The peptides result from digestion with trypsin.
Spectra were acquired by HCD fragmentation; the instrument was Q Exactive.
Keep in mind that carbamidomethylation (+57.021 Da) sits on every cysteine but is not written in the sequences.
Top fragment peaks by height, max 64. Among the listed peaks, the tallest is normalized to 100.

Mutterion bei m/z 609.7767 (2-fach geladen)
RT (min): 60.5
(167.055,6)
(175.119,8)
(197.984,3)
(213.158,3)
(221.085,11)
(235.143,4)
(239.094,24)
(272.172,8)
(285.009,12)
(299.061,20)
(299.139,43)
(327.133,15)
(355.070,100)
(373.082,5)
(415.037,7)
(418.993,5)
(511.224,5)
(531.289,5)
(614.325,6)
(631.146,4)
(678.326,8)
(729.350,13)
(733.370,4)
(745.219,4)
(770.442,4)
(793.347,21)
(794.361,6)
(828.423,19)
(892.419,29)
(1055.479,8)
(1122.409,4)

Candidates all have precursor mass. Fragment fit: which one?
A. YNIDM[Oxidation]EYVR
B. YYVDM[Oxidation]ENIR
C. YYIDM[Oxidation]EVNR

Choose B, YYVDM[Oxidation]ENIR. Matched b and y ions stand at 2 for A, 7 for B and 4 for C.

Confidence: 0.99
Assignments: 175.119: y1; 299.139: a2; 327.133: b2; 531.289: y4; 614.325: y5-CH4SO; 678.326: y5; 729.350: y6-CH4SO; 793.347: y6; 828.423: y7-CH4SO; 892.419: y7; 1055.479: y8